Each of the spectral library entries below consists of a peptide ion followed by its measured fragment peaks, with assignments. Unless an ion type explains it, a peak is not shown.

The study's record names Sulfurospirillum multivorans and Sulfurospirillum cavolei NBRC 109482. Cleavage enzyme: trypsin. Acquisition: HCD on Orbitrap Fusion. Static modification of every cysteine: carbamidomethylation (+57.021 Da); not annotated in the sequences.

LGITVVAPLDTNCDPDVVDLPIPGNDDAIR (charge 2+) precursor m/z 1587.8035
    857.41	100 "y8"
    1067.55	46 "y10"
    466.30	13 "b5-H2O"
    1181.63	12 "y11 iso1"
    1180.63	12 "y11"
    654.42	9 "b7"
    175.12	8 "y1"
    1296.67	8 "y12 iso1"
    484.31	8 "b5"
    1706.88	7 "y16 iso1"
    456.32	7 "a5"
    367.23	7 "b4-H2O"
    371.23	7 "internal GITV"
    1295.66	6 "y12"
    636.41	6 "b7-H2O"
    1394.73	6 "y13"
    474.27	6 "y4"
    359.24	6 "y3"
    1705.87	5 "y16"
    565.37	5 "b6-H2O"
    385.24	5 "b4"
    284.20	4 "b3"
    254.15	4 "internal GIT-H2O"
    589.29	4 "y5"
    583.38	3 "b6"
    272.16	3 "internal GIT"
    626.42	3 "a7"
    970.50	3 "y9"
    300.19	3 "internal TVV"
    840.38	3 "y8-NH3"
    201.12	3 "internal TV"
    326.17	3 "internal PLD"
    760.36	3 "y7"
    555.39	2 "a6"
    1494.80	2 "y14 iso1"
    1493.80	2 "y14"
    703.34	2 "y6"
    288.20	2 "y2"
    173.13	2 "internal TV-CO"
    270.18	2 "internal VVA"
Match probability: 0.99

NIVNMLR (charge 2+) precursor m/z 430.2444
    632.36	100 "y5"
    200.14	83 "a2"
    533.29	35 "y4"
    310.18	28 "b3-NH3"
    175.12	17 "y1"
    228.13	13 "b2"
    214.12	7 "internal VN"
    516.26	6 "y4-NH3"
    345.16	5 "internal VNM"
    271.18	5 "y2-NH3"
    419.24	4 "y3"
    615.33	4 "y5-NH3"
    288.20	4 "y2"
    402.22	4 "y3-NH3"
    745.44	3 "y6"
    158.09	3 "y1-NH3"
    246.09	2 "internal NM"
    327.20	2 "b3"
    211.11	2 "b2-NH3"
Match probability: 0.99

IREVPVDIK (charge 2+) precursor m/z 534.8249
    809.45	100 "b7"
    260.20	41 "y2"
    147.11	28 "y1"
    129.10	26 "y1-H2O"
    130.09	13 "y1-NH3"
    201.12	10 "internal EV-CO"
    922.54	10 "b8"
    498.30	9 "b4"
    694.43	6 "b6"
    312.16	5 "internal PVD"
    242.19	4 "y2-H2O"
    666.43	4 "a6"
    375.22	3 "y3"
    571.35	3 "y5"
    405.23	3 "b7++"
    298.18	3 "b5++"
    229.12	3 "internal EV"
    253.17	2 "b2-NH3"
    382.21	2 "b3-NH3"
    399.24	2 "b3"
    470.31	2 "a4"
    799.46	1 "y7"
    525.82	1 "precursor-H2O++"
    481.28	1 "b4-NH3"
Match probability: 0.99

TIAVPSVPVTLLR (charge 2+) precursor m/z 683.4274
    981.61	100 "y9"
    286.18	58 "b3"
    215.14	32 "b2"
    187.14	22 "a2"
    698.46	16 "y6"
    1151.72	11 "y11"
    357.25	7 "a4"
    491.31	6 "y9++"
    385.24	5 "b4"
    884.56	4 "y8"
    1080.68	4 "y10"
    266.15	3 "internal VPS-H2O"
    284.16	3 "internal VPS"
    185.09	2 "internal PS"
    797.53	2 "y7"
    175.12	2 "y1"
    167.08	1 "internal PS-H2O"
    964.59	1 "y9-NH3"
    197.13	1 "b2-H2O"
    963.60	1 "y9-H2O"
    367.23	1 "b4-H2O"
Match probability: 0.99

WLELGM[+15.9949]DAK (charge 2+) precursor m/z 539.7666
    272.18	100 "a2"
    129.10	83 "y1-H2O"
    159.09	73 "imm. W"
    779.36	71 "y7"
    715.36	51 "y7-CH4SO"
    650.32	37 "y6"
    892.45	35 "y8"
    537.23	34 "y5"
    300.17	24 "b2"
    218.15	24 "y2"
    828.45	24 "y8-CH4SO"
    761.35	21 "y7-H2O"
    586.32	21 "y6-CH4SO"
    473.24	16 "y5-CH4SO"
    147.11	13 "y1"
    429.21	11 "b3"
    201.12	10 "y2-NH3"
    333.18	9 "y3"
    130.09	8 "y1-NH3"
    143.12	6 "internal LG-CO"
    480.21	6 "y4"
    531.25	6 "precursor-NH3++"
    187.07	6 "internal DA"
    171.11	5 "internal LG"
    320.09	5 "internal GM[+15.9949]D"
Match probability: 0.99